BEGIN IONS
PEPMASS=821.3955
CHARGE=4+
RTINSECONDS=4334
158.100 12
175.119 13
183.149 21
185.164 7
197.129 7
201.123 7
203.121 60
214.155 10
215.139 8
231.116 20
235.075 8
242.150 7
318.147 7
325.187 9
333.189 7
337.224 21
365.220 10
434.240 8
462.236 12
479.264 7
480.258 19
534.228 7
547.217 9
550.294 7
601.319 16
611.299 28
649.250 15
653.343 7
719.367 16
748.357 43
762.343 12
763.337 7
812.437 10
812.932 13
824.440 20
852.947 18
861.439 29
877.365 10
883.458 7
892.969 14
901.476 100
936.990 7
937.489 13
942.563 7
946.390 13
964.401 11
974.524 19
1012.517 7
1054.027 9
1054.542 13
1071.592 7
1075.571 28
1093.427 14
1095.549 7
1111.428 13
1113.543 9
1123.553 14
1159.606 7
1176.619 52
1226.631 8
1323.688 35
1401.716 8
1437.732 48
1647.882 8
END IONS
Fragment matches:
y1+	175.119
y3+	333.189
y4+	480.258
y5+	611.299
y6+	748.357
y7+	861.439
y8+	974.524
y9+	1075.571
y10+	1176.619
y11+	1323.688
y12+	1437.732
y12++	719.367
y14+	1647.882
y14++	824.440
y15++	852.947
y16++	901.476
y16+++	601.319
y17++	936.990
b2+	231.116
b3+	318.147
b6+	649.250
b7+	762.343
b8+	877.365
b9+	964.401
b10+	1111.428
y10-NH3+	1159.606
y11-H2O++	653.343
y16-NH3++	892.969
b9-H2O+	946.390
b10-H2O+	1093.427
a2+	203.121
TL-H2O internal	197.129
TL internal	215.139
SM(ox) internal	235.075
PIN internal	325.187
PGPI internal	365.220
PGPIN internal	479.264
y17++ iso1	937.489
Hits:
1. MVSDSELDSM(ox)LADAPGPINFTTLLHMFASR, 0.99
Intensity explained: 75%
Backbone bonds with an ion: 22 of 29
Precursor neutral mass: 3281.553 Da

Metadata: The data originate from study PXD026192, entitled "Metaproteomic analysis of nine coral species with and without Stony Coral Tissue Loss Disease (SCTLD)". Recorded for this sample: organism: Pseudodiploria strigosa; material: coral nubbin (tissue with skeleton). Cleaved with trypsin. The peptides were measured on Orbitrap Fusion Lumos.